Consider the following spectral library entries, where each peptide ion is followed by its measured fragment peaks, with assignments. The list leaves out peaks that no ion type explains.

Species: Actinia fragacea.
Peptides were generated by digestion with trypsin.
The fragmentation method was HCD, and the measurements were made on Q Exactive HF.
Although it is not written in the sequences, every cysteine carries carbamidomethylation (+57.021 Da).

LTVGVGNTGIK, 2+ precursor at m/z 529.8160
129.10 , 5361 y1-H2O
130.09 , 1573 y1-NH3
147.11 , 2972 y1
187.14 , 5130 a2
197.13 , 4071 b2-H2O
215.14 , 4492 b2
260.20 , 2010 y2
589.33 , 4824 y6
688.40 , 2107 y7
745.42 , 9999 y8
844.49 , 5103 y9
945.54 , 1544 y10
Probability: 99%